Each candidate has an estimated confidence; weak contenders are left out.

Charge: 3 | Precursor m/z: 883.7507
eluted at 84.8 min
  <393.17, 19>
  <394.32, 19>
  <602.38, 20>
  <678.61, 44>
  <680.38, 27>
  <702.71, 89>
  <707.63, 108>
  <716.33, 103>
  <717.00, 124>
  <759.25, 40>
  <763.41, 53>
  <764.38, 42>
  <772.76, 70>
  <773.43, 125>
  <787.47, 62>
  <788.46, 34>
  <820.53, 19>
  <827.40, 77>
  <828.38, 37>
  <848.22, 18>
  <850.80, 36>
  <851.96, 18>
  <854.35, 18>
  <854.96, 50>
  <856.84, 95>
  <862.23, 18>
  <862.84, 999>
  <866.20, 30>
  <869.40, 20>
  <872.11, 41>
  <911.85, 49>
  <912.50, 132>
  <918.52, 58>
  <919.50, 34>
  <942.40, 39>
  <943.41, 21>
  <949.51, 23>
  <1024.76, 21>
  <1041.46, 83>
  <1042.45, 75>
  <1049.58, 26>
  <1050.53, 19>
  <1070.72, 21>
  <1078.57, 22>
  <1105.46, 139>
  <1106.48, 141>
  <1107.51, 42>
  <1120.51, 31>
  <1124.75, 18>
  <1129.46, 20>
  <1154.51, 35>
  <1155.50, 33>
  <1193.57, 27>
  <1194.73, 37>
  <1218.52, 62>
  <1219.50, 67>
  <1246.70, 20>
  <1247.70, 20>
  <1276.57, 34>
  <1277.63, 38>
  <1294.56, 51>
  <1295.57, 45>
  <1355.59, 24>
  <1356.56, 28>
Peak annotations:
| m/z | ion |
|---|---|
| 1106.48 | b10 |
| 1105.46 | y9 |
| 707.63 | b13-H2O²⁺ |
| 716.33 | b6 or b13²⁺ |
| 827.40 | y7 |
| 787.47 | b7 |
| 1218.52 | y10 |
| 918.52 | b8 |
| 1294.56 | b12 |
| 911.85 | b16²⁺ |
| 1295.57 | b12+i |
| 1107.51 | b10+i |
| 942.40 | y8 |
| 1194.73 | b21²⁺ |
| 828.38 | y7+i |
| 919.50 | b8+i |
| 788.46 | b7+i |
| 1276.57 | b12-H2O |
| 680.38 | y6 |
| 1193.57 | b11 |
| 1049.58 | b9 |
| 1355.59 | y11 |
| 1078.57 | a10 |
| 943.41 | y8+i |
| 602.38 | b4 |
| 393.17 | y3 |
| 1050.53 | b9+i |
Proposed sequence: [+229.1629]-TATVGGAMMGSTHIYDM[+15.9949]STVMSR [95%]
Modifications: a TMT 6/10/11-plex tag on the N-terminus and oxidation on M17; Chemical formula: C106[13C]4H182N29[15N]O37S4; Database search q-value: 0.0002; Source protein: Splicing factor 3B subunit 2 (SF3B2, Q13435); Location: 792-814; Organism: Homo sapiens; Precursor neutral mass: 2648.230 Da; Order not shown by the fragments: T1-V4, G5-A7, S18-V20, S22-R23

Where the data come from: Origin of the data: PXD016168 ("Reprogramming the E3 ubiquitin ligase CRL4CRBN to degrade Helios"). The sample comes from Homo sapiens. Experimental condition: run type: fraction series; strain: Jurkat; material: cells; health: T-cell acute lymphoblastic leukemia cell line; time: 4 hours; tmt channels: vehicle (DMSO) x3, ALV1 1 µM, ALV2 1 µM; fraction: 4. The enzyme used for digestion was trypsin. Fragmentation was carried out by CID, with Orbitrap Fusion Lumos as the instrument. Fragment masses are of low resolution, good to about 0.5 m/z.